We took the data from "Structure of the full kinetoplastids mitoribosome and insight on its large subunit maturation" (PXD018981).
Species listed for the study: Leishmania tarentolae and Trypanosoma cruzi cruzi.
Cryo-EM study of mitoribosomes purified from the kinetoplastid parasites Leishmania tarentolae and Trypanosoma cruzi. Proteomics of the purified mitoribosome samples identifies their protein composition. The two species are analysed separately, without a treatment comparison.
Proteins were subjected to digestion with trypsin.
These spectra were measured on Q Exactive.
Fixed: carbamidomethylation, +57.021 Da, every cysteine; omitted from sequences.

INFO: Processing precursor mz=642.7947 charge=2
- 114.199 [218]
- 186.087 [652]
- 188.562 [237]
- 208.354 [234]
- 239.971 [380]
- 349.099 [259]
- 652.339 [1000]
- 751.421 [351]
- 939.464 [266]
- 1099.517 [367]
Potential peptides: {"GQCGMVPHAEAK": "90%"}
Molecular formula: C52H85N17O17S2
Precursor mass error: -0.2 ppm
Explained intensity: 73%
Backbone bonds with an ion: 4 of 11
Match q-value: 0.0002
Protein's organism: Trypanosoma cruzi
Precursor neutral mass: 1283.575 Da
Residues whose order the peaks leave open: G1-Q2, G4-M5, P7-K12
Fragment annotation: [(652.34, "y6"), (186.09, "b2"), (1099.52, "y10"), (751.42, "y7"), (939.46, "y9"), (349.10, "internal-CGM")]